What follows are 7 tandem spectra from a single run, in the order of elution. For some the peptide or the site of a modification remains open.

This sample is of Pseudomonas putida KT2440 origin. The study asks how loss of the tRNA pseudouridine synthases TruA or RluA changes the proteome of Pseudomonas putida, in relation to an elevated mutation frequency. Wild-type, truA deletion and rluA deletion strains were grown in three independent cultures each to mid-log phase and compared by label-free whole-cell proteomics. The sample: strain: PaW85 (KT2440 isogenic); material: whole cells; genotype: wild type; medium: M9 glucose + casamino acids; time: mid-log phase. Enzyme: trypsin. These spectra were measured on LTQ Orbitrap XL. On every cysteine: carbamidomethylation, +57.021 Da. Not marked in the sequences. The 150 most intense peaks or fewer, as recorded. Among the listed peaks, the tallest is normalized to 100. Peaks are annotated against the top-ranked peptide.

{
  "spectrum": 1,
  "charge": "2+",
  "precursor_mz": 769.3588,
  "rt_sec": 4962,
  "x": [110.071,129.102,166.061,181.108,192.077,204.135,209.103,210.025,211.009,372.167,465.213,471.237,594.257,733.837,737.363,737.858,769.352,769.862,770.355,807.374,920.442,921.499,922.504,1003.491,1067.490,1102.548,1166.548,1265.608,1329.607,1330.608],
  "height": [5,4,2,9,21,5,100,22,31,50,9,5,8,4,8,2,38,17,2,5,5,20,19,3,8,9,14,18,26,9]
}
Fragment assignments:
204.135 y2
465.213 y4
594.257 y5
807.374 y7
920.442 y8
1067.490 y9
1166.548 y10
1329.607 y11
733.837 y12++
209.103 b2
372.167 b3
471.237 b4
129.102 y1-H2O
1003.491 y9-CH4SO
181.108 a2
737.363 parent-CH4SO++
110.071 immonium H
737.858 parent-CH4SO++ M+1
1330.608 y11 M+1
Match: AHYVM[Oxidation]LNVECTGK - very high
Explained intensity: 58% | Protein's organism: Pseudomonas putida

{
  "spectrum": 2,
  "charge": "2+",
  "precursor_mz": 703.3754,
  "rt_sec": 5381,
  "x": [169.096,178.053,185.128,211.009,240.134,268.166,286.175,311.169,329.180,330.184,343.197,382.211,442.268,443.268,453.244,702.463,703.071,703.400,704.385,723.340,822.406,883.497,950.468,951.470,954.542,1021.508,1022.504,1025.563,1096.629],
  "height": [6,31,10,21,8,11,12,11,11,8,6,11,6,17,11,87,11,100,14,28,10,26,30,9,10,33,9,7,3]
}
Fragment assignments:
723.340 y8
822.406 y9
950.468 y11
1021.508 y12
185.128 b2
286.175 b3
268.166 b3-H2O
329.180 int TVAG
343.197 int ATVA
951.470 y11 M+1
1022.504 y12 M+1
Match: IATVAGAVGGGYAGNK - high
Explained intensity: 30% | Protein's organism: Pseudomonas putida

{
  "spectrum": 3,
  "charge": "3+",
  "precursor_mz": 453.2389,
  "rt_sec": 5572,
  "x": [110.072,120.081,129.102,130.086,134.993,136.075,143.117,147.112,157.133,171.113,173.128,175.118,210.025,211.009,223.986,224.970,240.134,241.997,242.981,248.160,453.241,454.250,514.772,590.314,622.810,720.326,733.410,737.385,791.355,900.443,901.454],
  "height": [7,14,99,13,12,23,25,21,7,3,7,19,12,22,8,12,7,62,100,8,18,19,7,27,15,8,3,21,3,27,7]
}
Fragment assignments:
147.112 y1
248.160 y2
590.314 y6
737.385 y7
900.443 y8
514.772 y9++
622.810 y11++
129.102 y1-H2O
130.086 y1-NH3
173.128 a2
120.081 immonium F
136.075 immonium Y
901.454 y8 M+1
Match: LSEKYFGADVTK - very high
Explained intensity: 45% | Protein's organism: Pseudomonas putida

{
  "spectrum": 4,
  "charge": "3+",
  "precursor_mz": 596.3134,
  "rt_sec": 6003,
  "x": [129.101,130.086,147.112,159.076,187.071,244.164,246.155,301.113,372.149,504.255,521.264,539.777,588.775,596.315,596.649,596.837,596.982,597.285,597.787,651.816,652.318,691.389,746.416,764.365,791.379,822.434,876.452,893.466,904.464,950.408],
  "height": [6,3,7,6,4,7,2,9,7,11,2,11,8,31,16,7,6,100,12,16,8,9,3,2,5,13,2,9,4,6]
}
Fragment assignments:
147.112 y1
746.416 y6
791.379 b7
904.464 b8
521.264 b9++
651.816 b11++
764.365 b13++
129.101 y1-H2O
130.086 y1-NH3
596.315 parent+++
596.649 parent+++ M+1
596.982 parent+++ M+2
652.318 b11++ M+1
Match: RGTYQANLHFNPQIK - high
Explained intensity: 33% | Protein's organism: Pseudomonas putida

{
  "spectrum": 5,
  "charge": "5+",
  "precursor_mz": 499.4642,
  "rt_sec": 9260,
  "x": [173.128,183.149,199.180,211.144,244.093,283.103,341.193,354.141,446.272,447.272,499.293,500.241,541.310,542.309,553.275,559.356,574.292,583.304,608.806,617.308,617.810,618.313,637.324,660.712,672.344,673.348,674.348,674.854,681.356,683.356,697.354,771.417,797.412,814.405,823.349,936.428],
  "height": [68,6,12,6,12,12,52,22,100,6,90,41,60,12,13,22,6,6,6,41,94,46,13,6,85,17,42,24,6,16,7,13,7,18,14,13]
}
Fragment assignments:
341.193 y3
541.310 y5
672.344 y6
771.417 y7
674.348 y18+++
814.405 b7
683.356 b12++
797.412 b14++
681.356 b6-H2O
617.810 b11-H2O++
173.128 a2
244.093 int DQ
542.309 y5 M+1
618.313 b11-H2O++ M+1
673.348 y6 M+1
Match: SLDRNIDVHTTLIDQVMTVHGK as its M+1 isotope - low; SLDRNIDIHSTLIDQVMTVHGK as its M+1 isotope - very low; SLDRNIDVHTTLIDEVMTVHGK - very low
Another sequence also explains some of the peaks.

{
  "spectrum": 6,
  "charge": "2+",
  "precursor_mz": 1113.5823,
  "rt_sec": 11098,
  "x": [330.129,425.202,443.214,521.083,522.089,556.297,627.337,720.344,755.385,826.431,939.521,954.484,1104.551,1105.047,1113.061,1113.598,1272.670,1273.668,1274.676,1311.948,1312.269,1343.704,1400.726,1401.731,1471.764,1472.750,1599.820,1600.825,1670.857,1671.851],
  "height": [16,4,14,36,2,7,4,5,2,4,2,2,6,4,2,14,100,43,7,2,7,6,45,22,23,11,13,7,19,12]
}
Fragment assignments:
720.344 y7
1272.670 y13
1343.704 y14
1400.726 y15
1471.764 y16
1599.820 y17
1670.857 y18
330.129 b3
443.214 b4
556.297 b5
627.337 b6
755.385 b7
826.431 b8
954.484 b10
425.202 b4-H2O
1273.668 y13 M+1
1274.676 y13 M+2
1401.731 y15 M+1
1600.825 y17 M+1
1671.851 y18 M+1
Match: EAEIIAQAGAPGALTIATNMAGR - high
Explained intensity: 81% | Protein's organism: Pseudomonas putida

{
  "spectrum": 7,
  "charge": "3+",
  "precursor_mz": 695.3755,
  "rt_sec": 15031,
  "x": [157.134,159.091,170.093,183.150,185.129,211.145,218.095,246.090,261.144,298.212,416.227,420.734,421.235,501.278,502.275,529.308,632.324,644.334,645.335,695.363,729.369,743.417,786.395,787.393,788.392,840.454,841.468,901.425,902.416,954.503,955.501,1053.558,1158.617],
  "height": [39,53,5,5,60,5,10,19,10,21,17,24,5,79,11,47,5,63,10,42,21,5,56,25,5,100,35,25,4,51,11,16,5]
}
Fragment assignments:
416.227 y4
529.308 y5
644.334 y6
743.417 y7
840.454 y8
420.734 y8++
954.503 y9
1053.558 y10
185.129 b2
298.212 b3
157.134 a2
159.091 immonium W
421.235 y8++ M+1
645.335 y6 M+1
955.501 y9 M+1
Match: ALLASEIFWVNPVDLGSPR - very high
Explained intensity: 59% | Protein's organism: Pseudomonas putida